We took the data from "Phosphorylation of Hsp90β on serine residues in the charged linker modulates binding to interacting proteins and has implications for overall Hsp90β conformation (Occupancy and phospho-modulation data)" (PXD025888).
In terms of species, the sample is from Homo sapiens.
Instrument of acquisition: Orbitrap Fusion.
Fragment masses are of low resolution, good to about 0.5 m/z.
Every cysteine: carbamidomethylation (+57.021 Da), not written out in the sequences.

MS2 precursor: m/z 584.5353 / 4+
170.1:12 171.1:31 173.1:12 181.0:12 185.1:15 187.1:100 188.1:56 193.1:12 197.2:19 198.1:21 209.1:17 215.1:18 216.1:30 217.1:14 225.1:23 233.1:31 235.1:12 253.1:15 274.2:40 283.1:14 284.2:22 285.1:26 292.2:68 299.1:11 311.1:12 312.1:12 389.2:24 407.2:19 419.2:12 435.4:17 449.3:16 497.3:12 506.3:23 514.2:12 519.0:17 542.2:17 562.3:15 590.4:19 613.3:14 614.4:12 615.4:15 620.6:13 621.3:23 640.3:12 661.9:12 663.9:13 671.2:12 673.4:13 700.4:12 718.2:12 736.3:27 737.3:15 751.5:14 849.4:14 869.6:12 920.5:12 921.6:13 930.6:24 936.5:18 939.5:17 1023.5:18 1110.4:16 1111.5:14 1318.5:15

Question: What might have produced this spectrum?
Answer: NTLFGTFHVAHSSSLDDVDHK(+8.01)
Chance of being right: 99%
Could also be: n/a

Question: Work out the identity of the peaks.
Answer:
  292.2 y2
  407.2 y3
  506.3 y4
  621.3 y5
  736.3 y6
  849.4 y7
  936.5 y8
  1023.5 y9
  1110.4 y10
  1318.5 y12
  930.6 y17(2+)
  216.1 b2
  613.3 b11(2+)
  274.2 y2-H2O
  389.2 y3-H2O
  921.6 y17-H2O(2+)
  198.1 b2-H2O
  312.1 b3-NH3
  311.1 b3-H2O or y5(2+)
  700.4 b13(2+) or y13-H2O(2+)
  737.3 y6 M+1
  1111.5 y10 M+1

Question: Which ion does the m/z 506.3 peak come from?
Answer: It is y4 at m/z 506.3: the last 4 residues (VDHK), charge 1+.

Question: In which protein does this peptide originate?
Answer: Stromal interaction molecule 1 (STIM1, Q13586), residues 388 to 408.

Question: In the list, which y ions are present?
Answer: y2, y3, y4, y5, y6, y7, y8, y9, y10, y12 and y17.